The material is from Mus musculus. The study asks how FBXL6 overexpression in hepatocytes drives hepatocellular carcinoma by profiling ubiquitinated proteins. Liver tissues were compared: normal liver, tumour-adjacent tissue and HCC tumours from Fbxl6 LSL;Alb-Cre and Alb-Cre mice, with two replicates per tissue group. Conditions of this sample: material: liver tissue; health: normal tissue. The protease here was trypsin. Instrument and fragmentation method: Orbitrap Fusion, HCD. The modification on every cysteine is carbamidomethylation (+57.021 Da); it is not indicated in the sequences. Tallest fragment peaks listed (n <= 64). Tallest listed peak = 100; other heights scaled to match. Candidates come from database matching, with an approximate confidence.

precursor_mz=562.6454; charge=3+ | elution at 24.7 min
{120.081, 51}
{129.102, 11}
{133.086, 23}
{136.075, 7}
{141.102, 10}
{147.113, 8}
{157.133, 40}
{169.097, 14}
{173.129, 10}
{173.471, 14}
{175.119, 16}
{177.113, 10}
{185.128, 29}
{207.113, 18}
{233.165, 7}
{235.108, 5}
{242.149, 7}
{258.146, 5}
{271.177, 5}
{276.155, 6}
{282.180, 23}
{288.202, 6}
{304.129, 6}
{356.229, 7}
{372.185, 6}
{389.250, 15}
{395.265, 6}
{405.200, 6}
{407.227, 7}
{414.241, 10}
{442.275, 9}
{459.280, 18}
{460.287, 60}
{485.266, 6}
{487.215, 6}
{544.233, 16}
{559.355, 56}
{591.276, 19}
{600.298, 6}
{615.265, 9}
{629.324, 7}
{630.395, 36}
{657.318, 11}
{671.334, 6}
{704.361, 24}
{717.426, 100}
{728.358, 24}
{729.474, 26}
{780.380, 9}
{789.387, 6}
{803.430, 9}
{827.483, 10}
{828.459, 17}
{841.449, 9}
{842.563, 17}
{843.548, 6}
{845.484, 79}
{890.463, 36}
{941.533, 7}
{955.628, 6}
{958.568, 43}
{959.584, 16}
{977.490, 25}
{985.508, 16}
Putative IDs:
  LAGDEK[GG]IQSAVATLR: firm, 99%
Formula: C71H124N22O25
Theoretical neutral mass: 1684.9108 Da
Intensity explained: 54%
Protein: Serine hydroxymethyltransferase, cytosolic (Shmt1, P50431)
Observed mass: 1684.914 Da
Residues the ladder does not order: L1-A2, D4-K6
Fragment annotation:
- a2+, 157.133
- y1+, 175.119
- b2+, 185.128
- b3+, 242.149
- int SAV, 258.146
- y2-NH3+, 271.177
- y2+, 288.202
- int K[GG]I, 356.229
- int EK[GG], 372.185
- y3+, 389.250
- y8-H2O++, 414.241
- y4-H2O+, 442.275
- y4+, 460.287
- int DEK[GG], 487.215
- int GDEK[GG], 544.233
- y5+, 559.355
- int DEK[GG]I, 600.298
- y6+, 630.395
- y7+, 717.426
- b6+, 728.358
- y8-NH3+, 828.459
- b7+, 841.449
- y8+, 845.484
- y9-NH3+, 941.533
- y9+, 958.568